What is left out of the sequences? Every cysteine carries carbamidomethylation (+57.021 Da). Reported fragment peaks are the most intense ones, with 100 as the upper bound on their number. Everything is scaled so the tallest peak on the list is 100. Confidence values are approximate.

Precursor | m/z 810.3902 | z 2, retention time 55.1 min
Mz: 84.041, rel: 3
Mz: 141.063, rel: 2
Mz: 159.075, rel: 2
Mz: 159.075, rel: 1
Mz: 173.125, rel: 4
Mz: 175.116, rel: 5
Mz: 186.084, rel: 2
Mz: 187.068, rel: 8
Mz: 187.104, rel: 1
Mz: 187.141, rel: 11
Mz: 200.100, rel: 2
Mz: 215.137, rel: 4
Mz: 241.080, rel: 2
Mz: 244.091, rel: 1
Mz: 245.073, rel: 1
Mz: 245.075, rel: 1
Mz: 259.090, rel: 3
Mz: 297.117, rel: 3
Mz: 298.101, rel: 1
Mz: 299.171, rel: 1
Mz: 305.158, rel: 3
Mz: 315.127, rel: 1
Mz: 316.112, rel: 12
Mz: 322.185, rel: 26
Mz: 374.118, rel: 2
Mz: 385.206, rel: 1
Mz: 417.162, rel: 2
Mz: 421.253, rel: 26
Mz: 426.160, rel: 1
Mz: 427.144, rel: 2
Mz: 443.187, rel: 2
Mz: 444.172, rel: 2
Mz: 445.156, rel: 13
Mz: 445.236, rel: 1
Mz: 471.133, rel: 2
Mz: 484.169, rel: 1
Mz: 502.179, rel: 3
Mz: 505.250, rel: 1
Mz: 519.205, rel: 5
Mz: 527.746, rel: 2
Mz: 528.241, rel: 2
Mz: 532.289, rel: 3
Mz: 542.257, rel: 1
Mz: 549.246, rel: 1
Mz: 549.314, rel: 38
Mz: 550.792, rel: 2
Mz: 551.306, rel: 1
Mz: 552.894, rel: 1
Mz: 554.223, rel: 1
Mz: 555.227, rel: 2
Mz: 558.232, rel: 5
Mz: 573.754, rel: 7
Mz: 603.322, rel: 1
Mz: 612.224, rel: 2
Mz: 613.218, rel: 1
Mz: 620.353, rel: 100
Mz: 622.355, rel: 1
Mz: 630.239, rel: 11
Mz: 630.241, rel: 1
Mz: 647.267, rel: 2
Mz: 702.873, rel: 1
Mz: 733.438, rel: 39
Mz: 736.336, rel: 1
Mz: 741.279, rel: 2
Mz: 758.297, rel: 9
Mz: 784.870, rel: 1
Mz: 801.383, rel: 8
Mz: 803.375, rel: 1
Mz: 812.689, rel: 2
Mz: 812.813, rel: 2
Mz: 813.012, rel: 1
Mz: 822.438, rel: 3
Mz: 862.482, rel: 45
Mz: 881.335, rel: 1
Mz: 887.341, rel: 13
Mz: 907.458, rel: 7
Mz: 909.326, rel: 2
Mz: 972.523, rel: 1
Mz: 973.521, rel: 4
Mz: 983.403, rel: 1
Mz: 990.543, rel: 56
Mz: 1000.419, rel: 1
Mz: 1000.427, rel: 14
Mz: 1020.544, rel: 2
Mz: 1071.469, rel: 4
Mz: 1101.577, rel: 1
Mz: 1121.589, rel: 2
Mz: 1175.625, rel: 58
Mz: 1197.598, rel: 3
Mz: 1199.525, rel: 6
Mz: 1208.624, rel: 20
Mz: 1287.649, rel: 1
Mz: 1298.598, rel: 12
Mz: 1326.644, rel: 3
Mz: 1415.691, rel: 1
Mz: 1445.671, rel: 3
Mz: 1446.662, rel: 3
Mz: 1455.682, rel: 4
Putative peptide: ADEEGQQEIAQVFR 99%
Elemental formula: C68H106N20O26; Error: +4.4 ppm; Matched intensity: 78%; Cleavages seen: 12 of 13; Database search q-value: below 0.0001; Measured neutral mass: 1618.766 Da; Residues whose order the peaks leave open: A1-D2
Ions assigned: 159.075 [a2+], 175.116 [y1+], 187.068 [b2+], 245.075 [internal-DE], 298.101 [b3-H2O+], 299.171 [internal-AQV], 305.158 [y2-NH3+], 316.112 [b3+], 322.185 [y2+], 374.118 [internal-DEE], 417.162 [a4+], 421.253 [y3+], 427.144 [b4-H2O+], 443.187 [internal-EGQQ], 444.172 [internal-EEGQ], 445.156 [b4+], 484.169 [b5-H2O+], 502.179 [b5+], 532.289 [y4-NH3+], 549.314 [y4+], 550.792 [y9-H2O++], 603.322 [y5-NH3+], 612.224 [b6-H2O+], 613.218 [b6-NH3+], 620.353 [y5+], 630.239 [b6+], 733.438 [y6+], 741.279 [b7-NH3+], 758.297 [b7+], 801.383 [parent-H2O++], 862.482 [y7+], 887.341 [b8+], 972.523 [y8-H2O+], 973.521 [y8-NH3+], 983.403 [b9-NH3+], 990.543 [y8+], 1000.419 [b9+], 1071.469 [b10+], 1101.577 [y9-NH3+], 1175.625 [y10+], 1199.525 [b11+], 1287.649 [y11-NH3+], 1298.598 [b12+], 1415.691 [y12-H2O+], 1445.671 [b13+], 1446.662 [b13+ M+1]

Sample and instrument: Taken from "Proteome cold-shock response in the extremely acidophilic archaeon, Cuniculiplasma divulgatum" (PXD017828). The sample was obtained from Cuniculiplasma divulgatum. Conditions of this sample: strain: S5 (JCM 30642T); material: cells; medium: modified DSMZ medium 88. Proteolytic enzyme: trypsin.